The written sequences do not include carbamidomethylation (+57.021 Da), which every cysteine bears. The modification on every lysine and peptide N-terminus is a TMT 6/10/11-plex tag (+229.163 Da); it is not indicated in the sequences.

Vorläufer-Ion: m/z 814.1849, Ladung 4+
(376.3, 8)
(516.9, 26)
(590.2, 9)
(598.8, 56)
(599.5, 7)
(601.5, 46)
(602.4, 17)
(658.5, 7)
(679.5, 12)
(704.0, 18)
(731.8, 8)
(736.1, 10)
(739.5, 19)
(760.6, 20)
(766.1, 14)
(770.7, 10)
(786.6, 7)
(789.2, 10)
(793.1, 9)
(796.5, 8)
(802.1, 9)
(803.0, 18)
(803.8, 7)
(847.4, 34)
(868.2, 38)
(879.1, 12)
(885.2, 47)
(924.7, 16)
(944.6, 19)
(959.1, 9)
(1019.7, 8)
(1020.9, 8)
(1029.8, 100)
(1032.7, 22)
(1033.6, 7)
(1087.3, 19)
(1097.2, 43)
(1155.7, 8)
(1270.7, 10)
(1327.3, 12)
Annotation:
y1	376.3
y3	601.5
y12++	789.2
y14++	868.2
y15++	924.7
y17++	1029.8
y18++	1087.3
y19++	1155.7
b6	944.6
b8++	598.8
b10++	704.0
b11++	760.6
b17++	1019.7
b22++	1327.3
b22+++	885.2
b12-H2O++	802.1
y11++ or y4-H2O	739.5
y3 isotope	602.4
Potential peptides:
#1 CLQNAQHDPLLTGVSSSTNPFRPQK | 90%
Mods: only the fixed ones
Molecular formula: C135[13C]8H231N39[15N]2O43S
Precursor mass error: +0.8 ppm
Intensity explained: 61%
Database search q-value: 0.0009
Measured neutral mass: 3252.710 Da
Specificity: one end was not made by the enzyme
Order not fixed by the main ion series: C1-Q6, P9-L10, T12-G13, V14-S17, T18-R22, P23-Q24

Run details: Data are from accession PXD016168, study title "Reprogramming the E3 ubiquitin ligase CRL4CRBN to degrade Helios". The sample analysed here came from Homo sapiens. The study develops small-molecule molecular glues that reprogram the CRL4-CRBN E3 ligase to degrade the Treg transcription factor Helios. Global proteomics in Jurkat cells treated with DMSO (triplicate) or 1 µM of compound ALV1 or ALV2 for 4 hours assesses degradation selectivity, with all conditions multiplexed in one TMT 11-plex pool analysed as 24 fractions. Conditions of this sample: run type: fraction series; strain: Jurkat; material: cells; health: T-cell acute lymphoblastic leukemia cell line; time: 4 hours; tmt channels: vehicle (DMSO) x3, ALV1 1 µM, ALV2 1 µM; fraction: 22. Protease: trypsin. Fragment spectra were generated by CID and measured on Orbitrap Fusion Lumos. Low-resolution MS/MS; allow 0.5 m/z on fragment masses.